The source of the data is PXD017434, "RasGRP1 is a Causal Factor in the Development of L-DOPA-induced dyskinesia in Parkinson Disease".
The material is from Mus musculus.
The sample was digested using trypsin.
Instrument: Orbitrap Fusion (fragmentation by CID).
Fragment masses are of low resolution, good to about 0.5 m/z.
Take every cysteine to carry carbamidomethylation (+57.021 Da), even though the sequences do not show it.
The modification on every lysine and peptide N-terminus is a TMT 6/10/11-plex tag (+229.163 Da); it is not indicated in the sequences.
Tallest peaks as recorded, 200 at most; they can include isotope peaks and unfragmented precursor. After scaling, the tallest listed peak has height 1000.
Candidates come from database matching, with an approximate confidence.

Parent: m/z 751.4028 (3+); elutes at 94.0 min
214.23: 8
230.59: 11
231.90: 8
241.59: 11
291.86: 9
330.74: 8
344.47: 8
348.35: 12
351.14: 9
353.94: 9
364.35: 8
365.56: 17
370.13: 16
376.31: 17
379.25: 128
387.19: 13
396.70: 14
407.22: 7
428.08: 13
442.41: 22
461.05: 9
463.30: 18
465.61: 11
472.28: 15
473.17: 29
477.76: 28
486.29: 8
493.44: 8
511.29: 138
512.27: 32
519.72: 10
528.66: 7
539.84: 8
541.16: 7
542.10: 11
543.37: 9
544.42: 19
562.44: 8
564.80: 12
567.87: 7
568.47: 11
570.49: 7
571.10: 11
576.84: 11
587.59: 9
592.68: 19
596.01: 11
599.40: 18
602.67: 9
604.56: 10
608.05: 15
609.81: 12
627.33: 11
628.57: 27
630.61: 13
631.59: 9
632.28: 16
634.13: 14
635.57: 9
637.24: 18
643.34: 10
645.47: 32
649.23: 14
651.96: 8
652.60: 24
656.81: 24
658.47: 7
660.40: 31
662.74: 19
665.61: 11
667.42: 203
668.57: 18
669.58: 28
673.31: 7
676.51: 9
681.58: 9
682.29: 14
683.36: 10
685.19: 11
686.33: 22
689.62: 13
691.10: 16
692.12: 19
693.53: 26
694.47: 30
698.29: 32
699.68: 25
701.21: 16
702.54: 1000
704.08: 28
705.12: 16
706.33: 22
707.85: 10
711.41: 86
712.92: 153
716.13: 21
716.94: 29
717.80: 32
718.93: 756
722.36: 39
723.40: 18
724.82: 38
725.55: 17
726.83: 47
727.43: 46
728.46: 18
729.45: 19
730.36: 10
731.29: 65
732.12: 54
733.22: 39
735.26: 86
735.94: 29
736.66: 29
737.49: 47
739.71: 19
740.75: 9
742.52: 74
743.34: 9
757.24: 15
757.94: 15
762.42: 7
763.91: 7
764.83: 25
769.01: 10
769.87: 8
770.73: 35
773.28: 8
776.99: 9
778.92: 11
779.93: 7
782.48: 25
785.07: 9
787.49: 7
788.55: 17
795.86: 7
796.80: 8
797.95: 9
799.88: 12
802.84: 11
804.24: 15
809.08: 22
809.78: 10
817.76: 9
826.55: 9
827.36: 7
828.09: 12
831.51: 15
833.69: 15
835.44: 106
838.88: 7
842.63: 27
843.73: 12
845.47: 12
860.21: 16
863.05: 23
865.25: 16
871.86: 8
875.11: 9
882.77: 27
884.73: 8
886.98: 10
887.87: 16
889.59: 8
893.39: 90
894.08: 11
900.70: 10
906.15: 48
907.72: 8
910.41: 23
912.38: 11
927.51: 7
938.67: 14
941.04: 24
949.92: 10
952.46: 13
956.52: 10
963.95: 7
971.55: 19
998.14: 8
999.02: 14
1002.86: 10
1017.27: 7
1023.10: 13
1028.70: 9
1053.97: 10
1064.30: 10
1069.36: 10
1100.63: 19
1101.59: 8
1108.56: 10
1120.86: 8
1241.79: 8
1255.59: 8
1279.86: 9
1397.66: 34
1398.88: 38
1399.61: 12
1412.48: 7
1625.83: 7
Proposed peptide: TKS(+79.97)PAEEELTPSAVVR
Match confidence: high
Alternative assignments: T(+79.97)KSPAEEELTPSAVVR [very low]
Positional isomers that this scan does not fully resolve.
Modified residues: phosphorylation on S3 | Formula: C89[13C]8H165N22[15N]2O34P | Theoretical neutral mass: 2251.1867 Da | Protein match: Pleckstrin homology domain-containing family A member 6 (Plekha6, Q7TQG1) | Location: 899-914 | Protein's organism: Mus musculus | Precursor neutral mass: 2251.187 Da | Order not fixed by the main ion series: T1-S3, P4-E8, L9-T10, P11-R16
Assigned peaks, assuming the first:
718.93: p-H3PO4+++
379.25: b3-H3PO4++
711.41: y7-H2O
1397.66: y13
660.40: a2
628.57: y6
842.63: y8
699.68: y13++
941.04: b14-H3PO4++
656.81: b8-H3PO4++
843.73: y8 13C